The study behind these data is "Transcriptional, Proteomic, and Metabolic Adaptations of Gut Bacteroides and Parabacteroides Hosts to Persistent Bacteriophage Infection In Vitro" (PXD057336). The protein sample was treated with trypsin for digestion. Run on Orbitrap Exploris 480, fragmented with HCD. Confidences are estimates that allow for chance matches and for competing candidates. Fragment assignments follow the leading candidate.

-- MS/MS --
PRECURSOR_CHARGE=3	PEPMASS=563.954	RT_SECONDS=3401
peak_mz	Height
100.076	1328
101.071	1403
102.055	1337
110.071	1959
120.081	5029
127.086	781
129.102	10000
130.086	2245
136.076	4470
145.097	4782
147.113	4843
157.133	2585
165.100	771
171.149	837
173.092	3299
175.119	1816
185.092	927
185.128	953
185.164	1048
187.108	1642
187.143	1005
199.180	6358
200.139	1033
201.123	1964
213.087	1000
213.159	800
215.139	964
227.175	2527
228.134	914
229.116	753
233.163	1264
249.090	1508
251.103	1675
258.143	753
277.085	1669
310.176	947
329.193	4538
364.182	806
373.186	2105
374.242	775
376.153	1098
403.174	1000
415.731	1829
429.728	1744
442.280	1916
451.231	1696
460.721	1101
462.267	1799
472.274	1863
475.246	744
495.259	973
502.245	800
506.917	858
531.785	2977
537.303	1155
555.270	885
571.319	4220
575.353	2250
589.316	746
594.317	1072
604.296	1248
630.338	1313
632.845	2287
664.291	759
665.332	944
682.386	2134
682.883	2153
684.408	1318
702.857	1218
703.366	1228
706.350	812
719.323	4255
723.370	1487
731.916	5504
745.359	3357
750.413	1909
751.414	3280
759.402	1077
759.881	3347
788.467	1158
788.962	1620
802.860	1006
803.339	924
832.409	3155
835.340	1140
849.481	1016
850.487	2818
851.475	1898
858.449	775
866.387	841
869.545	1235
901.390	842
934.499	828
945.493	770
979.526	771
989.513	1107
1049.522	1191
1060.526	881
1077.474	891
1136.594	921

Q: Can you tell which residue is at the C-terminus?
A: Lysine, i.e. K.

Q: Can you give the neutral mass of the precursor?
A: The calculation (m/z − 1.00728) × 3 returns 1688.840 Da.

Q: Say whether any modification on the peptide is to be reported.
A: None to report.

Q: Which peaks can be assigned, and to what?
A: {"y1 +K": 147.113, "y4 +AQE": 475.246, "y5 +E": 604.296, "y6 +D": 719.323, "y7 +L": 832.409, "y8 +I": 945.493, "y9 +D": 1060.526, "b3 +MRD": 403.174, "b4 +V": 502.245, "b5 +K": 630.338, "b6 +D": 745.359, "b6++": 373.186, "b7 +I": 858.449, "b7++": 429.728, "y1-H2O": 129.102, "y1-NH3": 130.086, "y2-H2O": 258.143, "b6-H2O++": 364.182, "immonium Q": 101.071, "immonium E": 102.055}

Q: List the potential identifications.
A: MRDVKDILDEAQEK
Assignment confidence: 99%
Probably co-isolated: M[+15.9949]EVNVYNIK/2 at m/z 563.28, with b2 277.085, y3 374.242, b3 376.153, y4 537.303, y6 750.413, y7 849.481